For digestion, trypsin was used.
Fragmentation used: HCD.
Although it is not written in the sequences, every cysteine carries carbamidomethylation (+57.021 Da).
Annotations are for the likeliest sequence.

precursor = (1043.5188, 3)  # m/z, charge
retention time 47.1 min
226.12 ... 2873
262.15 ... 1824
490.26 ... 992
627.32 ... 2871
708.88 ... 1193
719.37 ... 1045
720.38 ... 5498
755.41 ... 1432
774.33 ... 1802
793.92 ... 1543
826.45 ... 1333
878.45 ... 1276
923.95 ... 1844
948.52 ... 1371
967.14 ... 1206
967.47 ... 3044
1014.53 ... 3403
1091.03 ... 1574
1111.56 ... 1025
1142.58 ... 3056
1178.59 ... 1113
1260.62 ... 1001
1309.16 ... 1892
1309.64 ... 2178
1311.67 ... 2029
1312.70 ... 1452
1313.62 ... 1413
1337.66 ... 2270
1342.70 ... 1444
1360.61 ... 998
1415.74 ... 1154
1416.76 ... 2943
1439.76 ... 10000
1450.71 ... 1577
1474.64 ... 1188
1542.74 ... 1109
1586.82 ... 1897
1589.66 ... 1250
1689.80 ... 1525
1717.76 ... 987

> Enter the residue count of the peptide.
The peptide is 28 residues long.

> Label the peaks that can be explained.
262.15 y2, 490.26 y4, 627.32 y5, 755.41 y6, 826.45 y7, 1014.53 y9, 1142.58 y10, 1342.70 y12, 1439.76 y13, 720.38 y13²⁺, 1586.82 y14, 793.92 y14²⁺, 1091.03 y19²⁺, 1260.62 y22²⁺, 1309.16 y23²⁺, 1337.66 y24²⁺, 967.14 y26³⁺, 948.52 b9, 1111.56 b10, 1313.62 b12, 1542.74 b14, 1689.80 b15, 1178.59 b22-H2O²⁺, 226.12 internal PQ, 967.47 y26³⁺ M+1

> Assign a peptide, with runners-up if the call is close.
1) KTPQGPPEIYSDTQFPSLQSTAKHVESR, 99%